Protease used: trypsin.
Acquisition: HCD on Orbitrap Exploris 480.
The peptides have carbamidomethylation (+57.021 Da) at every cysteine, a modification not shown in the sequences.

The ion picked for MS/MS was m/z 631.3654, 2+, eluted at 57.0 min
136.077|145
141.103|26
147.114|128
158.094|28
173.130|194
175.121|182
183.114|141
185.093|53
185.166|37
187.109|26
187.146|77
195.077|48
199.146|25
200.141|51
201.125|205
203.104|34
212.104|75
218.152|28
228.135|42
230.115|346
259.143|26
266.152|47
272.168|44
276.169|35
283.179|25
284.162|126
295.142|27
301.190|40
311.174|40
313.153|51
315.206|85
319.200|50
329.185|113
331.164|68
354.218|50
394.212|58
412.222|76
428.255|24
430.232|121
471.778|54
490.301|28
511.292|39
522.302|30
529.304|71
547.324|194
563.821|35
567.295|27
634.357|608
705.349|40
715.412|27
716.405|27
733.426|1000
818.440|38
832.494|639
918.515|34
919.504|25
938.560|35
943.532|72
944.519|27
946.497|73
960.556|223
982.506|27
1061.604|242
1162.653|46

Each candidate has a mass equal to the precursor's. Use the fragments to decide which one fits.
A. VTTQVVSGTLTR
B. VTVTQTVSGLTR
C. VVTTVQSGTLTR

A - VTTQVVSGTLTR.

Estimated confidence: 0.99
Explained peaks: 158.094 [y1-NH3] | 173.130 [a2] | 175.121 [y1] | 183.114 [b2-H2O] | 185.093 [int TT-H2O] | 187.109 [int VS] | 199.146 [int VV] | 200.141 [int QV-CO] | 201.125 [b2] | 203.104 [int TT] | 212.104 [int TQ-H2O] | 228.135 [int QV] | 230.115 [int TQ] | 259.143 [y2-NH3] | 276.169 [y2] | 284.162 [b3-H2O] | 311.174 [int TQV-H2O] | 313.153 [int TTQ-H2O] | 329.185 [int TQV] | 331.164 [int TTQ] | 412.222 [b4-H2O] | 428.255 [int TQVV] | 430.232 [b4] | 471.778 [y9-H2O++] | 490.301 [y4] | 511.292 [b5-H2O] | 522.302 [y10-H2O++] | 529.304 [b5] | 547.324 [y5] | 634.357 [y6] | 716.405 [y7-NH3] | 733.426 [y7] | 832.494 [y8] | 943.532 [y9-NH3] | 960.556 [y9] | 1061.604 [y10] | 1162.653 [y11]